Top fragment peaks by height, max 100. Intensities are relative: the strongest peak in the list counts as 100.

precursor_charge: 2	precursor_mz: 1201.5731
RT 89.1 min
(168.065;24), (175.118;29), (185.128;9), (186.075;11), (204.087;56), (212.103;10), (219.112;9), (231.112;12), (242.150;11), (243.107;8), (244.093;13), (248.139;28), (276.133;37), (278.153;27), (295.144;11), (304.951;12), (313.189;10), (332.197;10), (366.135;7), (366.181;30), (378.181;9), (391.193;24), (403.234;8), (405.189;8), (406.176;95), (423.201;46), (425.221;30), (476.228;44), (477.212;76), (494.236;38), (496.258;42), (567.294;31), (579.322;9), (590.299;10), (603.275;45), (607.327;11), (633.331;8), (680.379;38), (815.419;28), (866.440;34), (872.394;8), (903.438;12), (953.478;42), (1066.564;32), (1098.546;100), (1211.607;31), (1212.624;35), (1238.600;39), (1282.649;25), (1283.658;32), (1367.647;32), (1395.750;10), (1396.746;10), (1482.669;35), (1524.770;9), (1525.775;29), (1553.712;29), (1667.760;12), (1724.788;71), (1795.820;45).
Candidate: QFFALAGNADEGDLSGELAAFMK, 99%
Modified residues: none | Calculated monoisotopic mass: 2401.1260 Da | Mass error: +2.3 ppm | Share of listed intensity explained: 64% | Bonds covered: 18 of 22 | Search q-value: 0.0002 | Residues the ladder does not order: Q1-F2, G12-D13, G16-E17, M22-K23
Peaks accounted for:
mz,ion
278.15,y2
425.22,y3
496.26,y4
567.29,y5
680.38,y6
866.44,y8
953.48,y9
1066.56,y10
1238.60,y12
1367.65,y13
1482.67,y14
1553.71,y15
1667.76,y16
1724.79,y17
1795.82,y18
276.13,b2
423.20,b3
494.24,b4
607.33,b5
405.19,b3-H2O
406.18,b3-NH3
476.23,b4-H2O
477.21,b4-NH3
590.30,b5-NH3
903.44,b9-NH3
248.14,a2
185.13,int(AL)
219.11,int(FA)
242.15,int(LAG)
243.11,int(AGN)
295.14,int(FF)
313.19,int(ALAG)
332.20,int(FAL)
366.18,int(FFA)
403.23,int(FALA)

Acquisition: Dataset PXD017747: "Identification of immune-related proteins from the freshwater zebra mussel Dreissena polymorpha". This one is from Dreissena polymorpha. The protein sample was treated with trypsin for digestion. Acquisition instrument: Q Exactive HF.